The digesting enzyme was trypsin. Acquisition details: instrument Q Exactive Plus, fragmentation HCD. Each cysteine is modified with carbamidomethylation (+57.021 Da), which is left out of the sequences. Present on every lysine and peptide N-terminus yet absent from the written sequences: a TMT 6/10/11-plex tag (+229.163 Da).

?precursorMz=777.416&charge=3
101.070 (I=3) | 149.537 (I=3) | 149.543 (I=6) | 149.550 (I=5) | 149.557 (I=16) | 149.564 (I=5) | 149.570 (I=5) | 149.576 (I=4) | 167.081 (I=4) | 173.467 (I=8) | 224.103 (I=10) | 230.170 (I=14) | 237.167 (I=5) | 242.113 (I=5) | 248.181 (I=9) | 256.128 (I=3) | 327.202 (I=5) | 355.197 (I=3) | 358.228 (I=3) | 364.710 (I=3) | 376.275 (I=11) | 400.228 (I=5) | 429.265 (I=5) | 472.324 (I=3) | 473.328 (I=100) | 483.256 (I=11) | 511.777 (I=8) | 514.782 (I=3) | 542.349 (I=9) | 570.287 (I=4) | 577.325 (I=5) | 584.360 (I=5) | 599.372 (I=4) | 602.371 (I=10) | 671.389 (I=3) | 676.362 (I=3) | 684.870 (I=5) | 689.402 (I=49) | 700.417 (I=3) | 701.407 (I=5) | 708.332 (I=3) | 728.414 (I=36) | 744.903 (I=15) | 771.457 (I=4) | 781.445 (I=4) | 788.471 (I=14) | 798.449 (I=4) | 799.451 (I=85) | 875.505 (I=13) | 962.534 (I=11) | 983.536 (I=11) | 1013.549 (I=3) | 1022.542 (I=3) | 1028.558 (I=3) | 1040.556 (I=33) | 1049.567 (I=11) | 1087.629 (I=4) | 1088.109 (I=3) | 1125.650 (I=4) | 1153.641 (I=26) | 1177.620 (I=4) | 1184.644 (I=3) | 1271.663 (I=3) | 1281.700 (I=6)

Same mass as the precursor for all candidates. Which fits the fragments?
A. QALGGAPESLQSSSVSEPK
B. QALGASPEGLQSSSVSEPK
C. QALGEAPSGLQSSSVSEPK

QALGEAPSGLQSSSVSEPK, candidate C.

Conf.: probable, 90%
Matched peaks:
ion	m/z
y1	376.275
y2	473.328
y2^2	237.167
y3	602.371
y4	689.402
y5	788.471
y6	875.505
y7	962.534
y8	1049.567
y9	1177.620
b1	358.228
b2	429.265
b3	542.349
b4	599.372
b5	728.414
b6	799.451
b8	983.536
b9	1040.556
b10	1153.641
b11	1281.700
y3-18	584.360
y4-18	671.389
b6-18	781.445
b9-18	1022.542
a5	700.417
a6	771.457
a10	1125.650
PSG-18 internal	224.103
PSG internal	242.113
APS internal	256.128
PSGL internal	355.197
PSGLQ internal	483.256
PSGLQS internal	570.287
immonium Q	101.070
intact tag	230.170